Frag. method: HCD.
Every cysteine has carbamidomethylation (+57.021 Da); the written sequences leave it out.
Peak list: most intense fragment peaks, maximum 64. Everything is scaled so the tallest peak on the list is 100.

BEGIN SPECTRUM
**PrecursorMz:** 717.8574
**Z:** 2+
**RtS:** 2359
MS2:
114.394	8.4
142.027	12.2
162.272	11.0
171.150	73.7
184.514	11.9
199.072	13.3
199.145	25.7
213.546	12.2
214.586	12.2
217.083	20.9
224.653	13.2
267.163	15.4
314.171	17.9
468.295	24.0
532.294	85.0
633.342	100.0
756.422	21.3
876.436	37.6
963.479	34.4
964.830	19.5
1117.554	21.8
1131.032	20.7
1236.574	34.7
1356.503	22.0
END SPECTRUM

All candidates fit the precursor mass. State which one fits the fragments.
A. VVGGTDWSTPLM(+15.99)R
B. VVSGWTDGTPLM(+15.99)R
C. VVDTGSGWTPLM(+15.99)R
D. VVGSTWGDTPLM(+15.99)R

The answer is C.

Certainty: secure, 99%
Fragment assignments:
m/z 171.150: a2
m/z 199.072: DT-H2O internal
m/z 199.145: b2
m/z 217.083: DT internal
m/z 314.171: b3
m/z 468.295: y4-CH4SO
m/z 532.294: y4
m/z 633.342: y5
m/z 876.436: y7
m/z 963.479: y8
m/z 1236.574: y11